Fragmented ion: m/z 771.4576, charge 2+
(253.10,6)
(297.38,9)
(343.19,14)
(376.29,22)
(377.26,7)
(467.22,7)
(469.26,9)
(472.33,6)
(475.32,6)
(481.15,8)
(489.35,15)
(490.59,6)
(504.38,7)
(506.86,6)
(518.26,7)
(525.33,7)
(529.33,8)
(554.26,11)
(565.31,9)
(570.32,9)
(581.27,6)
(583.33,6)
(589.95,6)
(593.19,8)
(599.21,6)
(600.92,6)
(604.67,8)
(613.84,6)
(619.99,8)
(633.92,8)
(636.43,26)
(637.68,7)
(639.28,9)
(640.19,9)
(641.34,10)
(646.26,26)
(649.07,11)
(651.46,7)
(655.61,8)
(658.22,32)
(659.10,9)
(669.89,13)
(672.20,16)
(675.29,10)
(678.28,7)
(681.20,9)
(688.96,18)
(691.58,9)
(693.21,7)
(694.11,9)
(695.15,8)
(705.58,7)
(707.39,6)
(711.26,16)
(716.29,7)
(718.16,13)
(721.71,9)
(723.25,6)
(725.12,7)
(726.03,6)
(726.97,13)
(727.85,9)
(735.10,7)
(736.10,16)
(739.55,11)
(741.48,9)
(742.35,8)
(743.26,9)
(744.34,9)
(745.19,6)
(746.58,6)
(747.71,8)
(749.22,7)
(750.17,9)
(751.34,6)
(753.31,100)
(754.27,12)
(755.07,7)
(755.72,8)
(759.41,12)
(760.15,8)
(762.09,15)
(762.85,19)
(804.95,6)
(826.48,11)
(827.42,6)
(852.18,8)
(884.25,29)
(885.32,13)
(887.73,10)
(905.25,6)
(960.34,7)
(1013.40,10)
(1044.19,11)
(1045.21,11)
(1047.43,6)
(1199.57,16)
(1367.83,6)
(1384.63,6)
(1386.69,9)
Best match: [+229.1629]-LWELLC[+57.0215]PLLR - 95%
Chemical formula: C70[13C]4H121N16[15N]O16S; Share of listed intensity explained: 24%; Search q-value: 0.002; Source protein: Proteasome activator complex subunit 4 (PSME4, Q14997); Protein positions: 1401-1410; Taxon: Homo sapiens; Residues the ladder does not order: E3-L9
Peaks accounted for: 343.19: b1 | 481.15: y4-NH3 | 529.33: b2 | 640.19: b3-H2O | 658.22: y5 or b3 | 743.26: a4 | 753.31: b4-H2O | 754.27: b4-H2O isotope | 884.25: y7 or b5 | 1013.40: y8 | 1199.57: y9 | 1367.83: b9

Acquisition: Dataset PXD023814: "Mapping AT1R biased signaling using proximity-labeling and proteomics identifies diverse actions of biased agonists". The sample comes from Homo sapiens. The study maps proteins near the angiotensin II type 1 receptor (AT1R) after stimulation with six ligands of different bias (full agonist, partial agonist, G protein-biased and beta-arrestin-biased agonists) at 90 s, 10 min and 60 min, using APEX peroxidase proximity labeling in receptor-overexpressing cells. Biotinylated proteins were enriched and quantified by multiplexed TMT proteomics, with four independent experiments per time point. Conditions of this sample: material: cells (streptavidin-enriched proximity-labeled proteins); genotype: doxycycline-inducible AT1R-APEX overexpression; extract: biotin-streptavidin enrichment; method: TMT multiplexed labeling, Orbitrap. Protease used: trypsin. The technique used to fragment the peptides was CID. Fragment masses are of low resolution, good to about 0.5 m/z.